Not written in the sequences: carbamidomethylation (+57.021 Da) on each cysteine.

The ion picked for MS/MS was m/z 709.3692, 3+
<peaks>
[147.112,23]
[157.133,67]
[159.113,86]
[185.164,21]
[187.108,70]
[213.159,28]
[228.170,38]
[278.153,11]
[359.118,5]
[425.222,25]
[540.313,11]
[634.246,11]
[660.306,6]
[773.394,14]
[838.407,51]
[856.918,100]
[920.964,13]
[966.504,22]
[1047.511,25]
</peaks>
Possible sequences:
1. SVVKPNSYGDIKNLADFMK, 99%
Modified residues: none | Precursor mass error: -0.9 ppm | Matched intensity: 76% | Taxon: Pseudomonas putida | Neutral mass: 2125.086 Da | Order not shown by the fragments: S1-V2, P5-D10, N13-D16
Identified fragments:
y1	147.112
a2	159.113
b2	187.108
int VK	228.170
y2	278.153
y3	425.222
int PNSYGD	634.246
y7	838.407
y15(2+)	856.918
y16(2+)	920.964
y8	966.504
b10	1047.511

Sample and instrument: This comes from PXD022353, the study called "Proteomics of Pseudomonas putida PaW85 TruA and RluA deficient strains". Origin (species): Pseudomonas putida KT2440. Sample conditions: strain: PaW85 (KT2440 isogenic); material: whole cells; genotype: wild type; medium: M9 glucose + casamino acids; time: mid-log phase. The proteins underwent trypsin digestion. Data acquired on LTQ Orbitrap XL.